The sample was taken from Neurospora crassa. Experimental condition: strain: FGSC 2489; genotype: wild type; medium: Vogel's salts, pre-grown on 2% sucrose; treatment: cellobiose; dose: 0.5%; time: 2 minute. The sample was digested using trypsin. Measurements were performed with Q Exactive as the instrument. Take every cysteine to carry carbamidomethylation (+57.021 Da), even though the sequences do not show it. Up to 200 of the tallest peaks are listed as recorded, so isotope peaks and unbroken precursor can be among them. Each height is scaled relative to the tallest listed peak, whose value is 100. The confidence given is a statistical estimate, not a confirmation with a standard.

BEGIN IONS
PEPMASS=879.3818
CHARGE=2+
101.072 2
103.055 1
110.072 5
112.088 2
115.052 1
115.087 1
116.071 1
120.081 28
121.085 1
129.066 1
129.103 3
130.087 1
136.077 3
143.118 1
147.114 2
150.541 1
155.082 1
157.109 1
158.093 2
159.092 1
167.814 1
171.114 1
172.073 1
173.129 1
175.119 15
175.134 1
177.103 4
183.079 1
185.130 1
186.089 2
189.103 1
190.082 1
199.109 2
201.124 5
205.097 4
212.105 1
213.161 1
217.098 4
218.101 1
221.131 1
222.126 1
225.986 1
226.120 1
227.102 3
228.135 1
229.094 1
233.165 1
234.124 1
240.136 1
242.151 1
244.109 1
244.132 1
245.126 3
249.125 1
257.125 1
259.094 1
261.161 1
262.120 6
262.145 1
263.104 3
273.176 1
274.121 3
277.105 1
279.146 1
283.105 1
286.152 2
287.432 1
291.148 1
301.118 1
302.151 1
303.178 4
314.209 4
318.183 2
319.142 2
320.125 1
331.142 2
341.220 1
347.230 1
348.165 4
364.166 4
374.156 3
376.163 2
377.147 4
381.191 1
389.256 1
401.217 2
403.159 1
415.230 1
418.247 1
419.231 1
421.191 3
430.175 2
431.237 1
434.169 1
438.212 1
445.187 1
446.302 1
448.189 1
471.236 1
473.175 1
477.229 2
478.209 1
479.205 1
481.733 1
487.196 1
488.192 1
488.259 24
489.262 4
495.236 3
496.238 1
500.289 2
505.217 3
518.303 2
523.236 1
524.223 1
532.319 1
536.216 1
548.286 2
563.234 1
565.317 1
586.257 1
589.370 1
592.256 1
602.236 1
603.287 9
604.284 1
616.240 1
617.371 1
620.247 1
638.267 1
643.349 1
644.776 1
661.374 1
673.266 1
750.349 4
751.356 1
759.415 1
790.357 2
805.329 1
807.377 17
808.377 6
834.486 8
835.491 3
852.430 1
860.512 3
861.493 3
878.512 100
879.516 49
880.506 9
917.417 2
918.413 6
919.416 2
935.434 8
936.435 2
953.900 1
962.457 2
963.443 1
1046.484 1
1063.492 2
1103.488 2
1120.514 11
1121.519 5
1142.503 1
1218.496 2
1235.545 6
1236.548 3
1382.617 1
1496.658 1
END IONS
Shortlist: {"GGFGGFDGQQGFDGQQR": 0.99}
Mods: none
Theoretical neutral mass: 1756.7554 Da
Precursor error: -3.6 ppm
Explained intensity: 43%
Bond coverage: 15 of 16
Ions assigned: 101.07 is Imm-Q, 112.09 is Imm-R-NH3, 115.05 is b2, 120.08 is Imm-F, 121.09 is Imm-F M+1, 157.11 is y1-H2O, 158.09 is y1-NH3, 175.12 is y1, 177.10 is GF-CO internal, 186.09 is GQ internal, 205.10 is GF internal, 234.12 is a3, 244.11 is b3-H2O, 257.13 is QQ internal, 262.12 is b3, 263.10 is FD internal, 286.15 is y2-NH3, 291.15 is a4, 303.18 is y2, 319.14 is b4, 320.13 is GFD internal, 348.17 is a5, 376.16 is b5, 377.15 is GGFD internal, 431.24 is y3, 471.24 is y4-NH3, 488.26 is y4, 489.26 is y4 M+1, 495.24 is a6, 496.24 is a6 M+1, 505.22 is b6-H2O, 523.24 is b6, 586.26 is y5-NH3, 603.29 is y5, 620.25 is b7-H2O, 750.35 is y6, 751.36 is y6 M+1, 790.36 is y7-NH3, 805.33 is b9-H2O, 807.38 is y7, 808.38 is y7 M+1, 917.42 is y8-H2O, 918.41 is y8-NH3, 919.42 is y8-NH3 M+1, 935.43 is y8, 936.44 is y8 M+1, 1063.49 is y9, 1103.49 is y10-NH3, 1120.51 is y10, 1121.52 is y10 M+1, 1235.55 is y11, 1236.55 is y11 M+1, 1382.62 is y12, 1496.66 is y14